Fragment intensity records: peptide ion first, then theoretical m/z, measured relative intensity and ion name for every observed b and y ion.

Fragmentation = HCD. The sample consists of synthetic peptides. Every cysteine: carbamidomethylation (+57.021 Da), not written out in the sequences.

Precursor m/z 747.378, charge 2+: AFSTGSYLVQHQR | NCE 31
(175.119; 210) <y1>
(219.113; 590) <b2>
(303.178; 336) <y2>
(306.145; 193) <b3>
(390.727; 40) <y6(2+)>
(440.236; 503) <y3>
(464.214; 25) <b5>
(472.259; 91) <y7(2+)>
(515.775; 103) <y8(2+)>
(544.286; 288) <y9(2+)>
(568.295; 899) <y4>
(594.810; 343) <y10(2+)>
(638.326; 630) <y11(2+)>
(667.363; 904) <y5>
(711.860; 144) <y12(2+)>
(714.309; 42) <b7>
(780.448; 788) <y6>
(827.393; 55) <b8>
(926.462; 69) <b9>
(943.511; 592) <y7>
(1030.543; 455) <y8>
(1054.520; 20) <b10>
(1087.564; 1000) <y9>
(1188.612; 426) <y10>
(1191.579; 46) <b11>
(1275.644; 722) <y11>
(1319.638; 39) <b12>

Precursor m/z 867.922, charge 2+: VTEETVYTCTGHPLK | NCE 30
(147.113; 63) <y1>
(201.123; 167) <b2>
(330.166; 73) <b3>
(357.250; 309) <y3>
(459.209; 102) <b4>
(551.330; 66) <y5>
(560.256; 77) <b5>
(652.378; 73) <y6>
(659.325; 30) <b6>
(703.343; 75) <y12(2+)>
(767.864; 32) <y13(2+)>
(812.408; 180) <y7>
(913.456; 402) <y8>
(1076.519; 1000) <y9>
(1175.588; 325) <y10>
(1276.635; 310) <y11>
(1378.594; 31) <b12>
(1405.678; 132) <y12>
(1534.721; 118) <y13>
(1635.768; 25) <y14>

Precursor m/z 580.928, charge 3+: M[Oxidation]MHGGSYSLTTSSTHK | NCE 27
(147.113; 78) <y1>
(279.083; 42) <b2>
(284.172; 91) <y2>
(330.669; 133) <y6(2+)>
(381.193; 435) <y7(2+)>
(390.644; 63) <b7(2+)>
(434.160; 213) <b8(2+)>
(437.735; 113) <y8(2+)>
(472.251; 148) <y4>
(481.251; 123) <y9(2+)>
(490.702; 90) <b9(2+)>
(541.226; 154) <b10(2+)>
(559.283; 438) <y5>
(660.331; 793) <y6>
(663.320; 63) <y13(2+)>
(731.850; 123) <y14(2+)>
(761.379; 1000) <y7>
(780.280; 197) <b7>
(867.312; 528) <b8>
(874.463; 127) <y8>
(961.495; 87) <y9>
(980.396; 205) <b9>

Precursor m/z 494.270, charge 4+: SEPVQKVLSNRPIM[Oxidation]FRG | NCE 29
(217.082; 217) <b2>
(478.606; 21) <y12(3+)>
(521.293; 43) <y13(3+)>
(547.282; 198) <y9(2+)>
(554.315; 116) <y14(3+)>
(586.666; 1000) <y15(3+)>
(603.824; 208) <y10(2+)>
(653.358; 130) <y11(2+)>
(717.406; 120) <y12(2+)>
(781.435; 184) <y13(2+)>
(830.969; 27) <y14(2+)>

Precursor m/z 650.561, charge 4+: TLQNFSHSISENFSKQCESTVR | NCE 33
(175.119; 622) <y1>
(215.139; 482) <b2>
(274.187; 77) <y2>
(343.198; 69) <b3>
(375.235; 117) <y3>
(440.203; 50) <y7(2+)>
(462.267; 332) <y4>
(504.251; 211) <y8(2+)>
(547.767; 186) <y9(2+)>
(591.310; 272) <y5>
(604.309; 58) <b5>
(621.301; 138) <y10(2+)>
(636.967; 129) <y16(3+)>
(665.978; 88) <y17(3+)>
(670.311; 65) <b17(3+)>
(678.322; 166) <y11(2+)>
(751.340; 821) <y6>
(753.355; 109) <b13(2+)>
(786.360; 272) <y13(2+)>
(842.902; 114) <y14(2+)>
(879.399; 1000) <y7>
(886.418; 291) <y15(2+)>
(954.947; 115) <y16(2+)>
(998.463; 115) <y17(2+)>
(1007.494; 287) <y8>
(1094.526; 278) <y9>
(1241.594; 76) <y10>

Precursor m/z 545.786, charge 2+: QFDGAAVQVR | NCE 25
(175.119; 112) <y1>
(274.187; 118) <y2>
(276.134; 167) <b2>
(286.679; 13) <y5(2+)>
(322.198; 19) <y6(2+)>
(350.709; 14) <y7(2+)>
(391.161; 47) <b3>
(402.246; 458) <y3>
(408.222; 20) <y8(2+)>
(448.183; 12) <b4>
(481.756; 9) <y9(2+)>
(501.314; 537) <y4>
(519.220; 26) <b5>
(572.352; 1000) <y5>
(590.257; 15) <b6>
(643.389; 195) <y6>
(689.325; 13) <b7>
(700.410; 454) <y7>
(815.437; 778) <y8>
(962.505; 98) <y9>

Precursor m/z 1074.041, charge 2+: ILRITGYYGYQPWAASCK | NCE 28
(147.113; 47) <y1>
(307.143; 389) <y2>
(383.277; 102) <b3>
(394.175; 493) <y3>
(465.213; 474) <y4>
(536.250; 416) <y5>
(597.408; 43) <b5>
(817.493; 102) <b7>
(819.382; 1000) <y7>
(841.938; 32) <b14(2+)>
(947.440; 146) <y8>
(980.556; 114) <b8>
(1037.578; 37) <b9>
(1167.525; 56) <y10>
(1200.641; 217) <b10>
(1328.700; 784) <b11>
(1611.832; 47) <b13>
(1753.906; 38) <b15>

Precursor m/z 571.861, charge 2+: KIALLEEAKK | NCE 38
(147.113; 359) <y1>
(242.186; 158) <b2>
(275.208; 435) <y2>
(313.223; 93) <b3>
(346.245; 467) <y3>
(426.307; 68) <b4>
(475.287; 335) <y4>
(539.392; 41) <b5>
(604.330; 305) <y5>
(668.434; 43) <b6>
(717.414; 404) <y6>
(797.477; 47) <b7>
(830.498; 260) <y7>
(868.514; 34) <b8>
(901.535; 1000) <y8>
(996.609; 19) <b9>
(1014.619; 273) <y9>

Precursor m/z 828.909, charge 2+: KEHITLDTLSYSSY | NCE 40
(182.081; 1000) <y1>
(258.145; 100) <b2>
(269.113; 584) <y2>
(356.145; 49) <y3>
(395.204; 231) <b3>
(419.227; 98) <b7(2+)>
(469.751; 121) <b8(2+)>
(508.288; 336) <b4>
(526.293; 84) <b9(2+)>
(569.809; 29) <b10(2+)>
(609.336; 187) <b5>
(722.420; 164) <b6>
(837.446; 287) <b7>
(938.494; 273) <b8>
(1051.578; 111) <b9>
(1138.610; 111) <b10>

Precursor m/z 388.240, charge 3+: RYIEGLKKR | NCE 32
(175.119; 605) <y1>
(216.158; 103) <y3(2+)>
(272.700; 81) <y4(2+)>
(281.653; 28) <b4(2+)>
(301.211; 348) <y5(2+)>
(303.214; 639) <y2>
(320.172; 405) <b2>
(365.732; 21) <y6(2+)>
(422.274; 20) <y7(2+)>
(431.309; 1000) <y3>
(433.256; 649) <b3>
(494.801; 26) <b8(2+)>
(503.806; 44) <y8(2+)>
(544.393; 125) <y4>
(562.298; 365) <b4>
(601.414; 454) <y5>
(619.320; 774) <b5>
(730.457; 181) <y6>
(732.404; 129) <b6>
(860.499; 31) <b7>
(1006.604; 17) <y8>

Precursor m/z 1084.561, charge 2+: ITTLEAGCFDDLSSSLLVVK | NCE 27
(147.113; 240) <y1>
(215.139; 461) <b2>
(246.181; 398) <y2>
(345.250; 430) <y3>
(458.334; 251) <y4>
(629.350; 359) <b6>
(745.482; 257) <y7>
(832.514; 329) <y8>
(1175.652; 404) <y11>
(1322.720; 702) <y12>
(1482.751; 418) <y13>
(1539.772; 1000) <y14>
(1610.809; 539) <y15>
(1739.852; 271) <y16>